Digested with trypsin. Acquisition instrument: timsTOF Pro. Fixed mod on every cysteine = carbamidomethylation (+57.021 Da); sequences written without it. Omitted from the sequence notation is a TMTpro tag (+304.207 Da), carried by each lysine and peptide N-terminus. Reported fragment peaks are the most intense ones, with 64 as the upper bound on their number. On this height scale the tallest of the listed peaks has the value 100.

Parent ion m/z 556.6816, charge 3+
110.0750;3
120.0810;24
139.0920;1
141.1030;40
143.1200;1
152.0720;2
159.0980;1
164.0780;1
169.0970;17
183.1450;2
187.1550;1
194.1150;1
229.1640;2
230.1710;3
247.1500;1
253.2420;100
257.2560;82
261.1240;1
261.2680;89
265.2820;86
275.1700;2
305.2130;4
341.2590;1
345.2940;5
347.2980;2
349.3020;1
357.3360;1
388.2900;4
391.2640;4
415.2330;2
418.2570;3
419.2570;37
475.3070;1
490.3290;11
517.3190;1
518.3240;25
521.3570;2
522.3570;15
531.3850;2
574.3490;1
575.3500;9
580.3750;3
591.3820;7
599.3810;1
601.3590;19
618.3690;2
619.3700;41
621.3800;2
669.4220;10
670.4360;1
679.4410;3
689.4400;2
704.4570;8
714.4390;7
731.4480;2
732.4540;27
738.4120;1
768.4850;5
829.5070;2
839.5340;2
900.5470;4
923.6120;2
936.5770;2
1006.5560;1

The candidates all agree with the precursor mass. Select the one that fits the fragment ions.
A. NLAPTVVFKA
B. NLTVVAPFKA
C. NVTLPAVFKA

NVTLPAVFKA, option C. Matches (b and y ions) = 5 for A, 6 for B and 11 for C.

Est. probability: 0.99
What each peak is: 120.0810 (imm. F), 305.2130 (cleaved tag), 391.2640 (a1), 415.2330 (int(PAVF)), 419.2570 (b1), 490.3290 (a2), 518.3240 (b2), 522.3570 (y2), 591.3820 (a3), 601.3590 (b3-H2O), 619.3700 (b3), 669.4220 (y3), 679.4410 (int(VFK)), 704.4570 (a4), 714.4390 (b4-H2O), 732.4540 (b4), 768.4850 (y4), 829.5070 (b5), 839.5340 (y5), 900.5470 (b6), 936.5770 (y6)